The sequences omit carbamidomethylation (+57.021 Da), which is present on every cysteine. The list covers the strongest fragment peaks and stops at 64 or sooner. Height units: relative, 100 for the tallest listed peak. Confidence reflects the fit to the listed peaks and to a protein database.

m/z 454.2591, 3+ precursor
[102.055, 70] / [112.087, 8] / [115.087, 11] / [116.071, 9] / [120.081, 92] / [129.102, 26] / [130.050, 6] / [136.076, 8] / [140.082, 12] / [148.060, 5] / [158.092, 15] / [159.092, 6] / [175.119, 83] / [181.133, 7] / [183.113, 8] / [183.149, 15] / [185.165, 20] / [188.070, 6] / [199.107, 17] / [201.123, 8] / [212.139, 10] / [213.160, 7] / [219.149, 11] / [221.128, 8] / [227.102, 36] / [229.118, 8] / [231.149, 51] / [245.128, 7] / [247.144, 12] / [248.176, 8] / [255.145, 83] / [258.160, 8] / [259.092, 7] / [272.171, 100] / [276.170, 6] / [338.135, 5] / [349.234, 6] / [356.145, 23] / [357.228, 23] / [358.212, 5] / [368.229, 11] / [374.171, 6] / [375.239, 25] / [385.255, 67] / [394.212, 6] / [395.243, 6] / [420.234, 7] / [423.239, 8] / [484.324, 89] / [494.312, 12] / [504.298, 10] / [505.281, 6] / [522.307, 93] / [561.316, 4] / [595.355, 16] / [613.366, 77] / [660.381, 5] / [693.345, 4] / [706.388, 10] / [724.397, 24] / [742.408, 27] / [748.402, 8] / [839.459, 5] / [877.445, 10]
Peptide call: KFVFPEEVLPR [99%]
Error: +0.3 ppm | Matched intensity: 83% | Cleavages seen: 9 of 10 | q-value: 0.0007 | Observed mass: 1359.755 Da | Peptide ends: one end was not made by the enzyme | Order not shown by the fragments: K1-F2
Ions assigned:
272.171  y2
522.307  b4
120.081  imm(F)
484.324  y4
175.119  y1
255.145  y2-NH3
613.366  y5
102.055  imm(E)
385.255  y3
227.102  int. PE
742.408  y6
375.239  b3
724.397  y6-H2O
356.145  int. PEE
357.228  b3-H2O
185.165  int. VL-CO
199.107  int. PE-CO
595.355  y5-H2O
158.092  y1-NH3
494.312  a4
247.144  int. FV
368.229  y3-NH3
219.149  int. FV-CO
504.298  b4-H2O
877.445  b7
748.402  b6
201.123  int. EV-CO
229.118  int. EV
248.176  a2
258.160  b2-H2O
112.087  imm(R-NH3)
245.128  int. FP
213.160  int. VL
259.092  int. EE
420.234  y7^2+
394.212  int. FVF
276.170  b2
374.171  int. FPE
505.281  b4-NH3
338.135  int. PEE-H2O
358.212  b3-NH3
839.459  y7

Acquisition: Species of origin: Synechococcus elongatus PCC 7942 = FACHB-805. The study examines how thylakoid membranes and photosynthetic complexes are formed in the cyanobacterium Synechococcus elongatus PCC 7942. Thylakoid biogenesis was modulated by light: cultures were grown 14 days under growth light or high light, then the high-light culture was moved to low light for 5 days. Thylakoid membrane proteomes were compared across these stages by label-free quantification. Experimental condition: strain: PCC 7942; material: isolated thylakoid membranes; genotype: wild type; medium: BG11; treatment: growth light (40 µmol photons m-2 s-1); time: 14 days. For digestion, trypsin was used. MS used: Q Exactive.